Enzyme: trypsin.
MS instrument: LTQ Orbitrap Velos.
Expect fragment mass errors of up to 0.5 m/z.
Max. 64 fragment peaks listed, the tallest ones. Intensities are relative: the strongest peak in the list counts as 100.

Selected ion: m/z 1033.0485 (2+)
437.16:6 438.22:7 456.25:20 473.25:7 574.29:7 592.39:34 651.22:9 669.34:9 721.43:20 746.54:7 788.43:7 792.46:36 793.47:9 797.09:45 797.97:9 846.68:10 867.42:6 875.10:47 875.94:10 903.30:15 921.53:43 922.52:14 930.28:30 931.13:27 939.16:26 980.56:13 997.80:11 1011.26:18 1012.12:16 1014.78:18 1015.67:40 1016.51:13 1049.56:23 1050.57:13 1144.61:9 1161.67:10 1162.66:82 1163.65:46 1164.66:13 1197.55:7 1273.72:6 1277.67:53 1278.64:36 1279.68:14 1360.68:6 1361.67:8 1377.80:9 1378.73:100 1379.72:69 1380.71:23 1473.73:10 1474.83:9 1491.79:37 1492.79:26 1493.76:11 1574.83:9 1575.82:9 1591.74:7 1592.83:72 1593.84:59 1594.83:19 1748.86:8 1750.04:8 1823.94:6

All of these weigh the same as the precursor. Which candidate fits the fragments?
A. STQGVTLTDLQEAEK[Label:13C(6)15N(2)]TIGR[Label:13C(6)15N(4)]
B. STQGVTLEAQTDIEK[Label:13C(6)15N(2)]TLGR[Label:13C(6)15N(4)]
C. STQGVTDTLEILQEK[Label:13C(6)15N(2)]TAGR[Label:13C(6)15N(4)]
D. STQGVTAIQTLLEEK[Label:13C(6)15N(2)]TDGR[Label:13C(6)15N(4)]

It is A, STQGVTLTDLQEAEK[Label:13C(6)15N(2)]TIGR[Label:13C(6)15N(4)]. The b and y ions that match come to 26 for A, 18 for B, 13 for C and 11 for D.

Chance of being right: 0.99
Labelled peaks: 438.22 = y4-H2O, 456.25 = y4 or b5-NH3, 473.25 = b5, 574.29 = b6, 592.39 = y5, 669.34 = b7-H2O, 721.43 = y6, 746.54 = y13^2+, 788.43 = b8, 792.46 = y7, 793.47 = y7 isotope, 797.09 = y14^2+, 846.68 = y15^2+, 875.10 = y16^2+, 903.30 = b9, 921.53 = y8, 922.52 = y8 isotope, 939.16 = y17^2+, 980.56 = y18-H2O^2+, 1049.56 = y9, 1050.57 = y9 isotope, 1144.61 = b11, 1162.66 = y10, 1163.65 = y10 isotope, 1273.72 = b12, 1277.67 = y11, 1278.64 = y11 isotope, 1360.68 = y12-H2O, 1361.67 = y12-NH3, 1378.73 = y12, 1379.72 = y12 isotope, 1473.73 = b14, 1474.83 = b14 isotope, 1491.79 = y13, 1492.79 = y13 isotope, 1574.83 = y14-H2O, 1591.74 = b15-H2O, 1592.83 = y14, 1593.84 = y14 isotope, 1748.86 = y16, 1750.04 = y16 isotope, 1823.94 = b17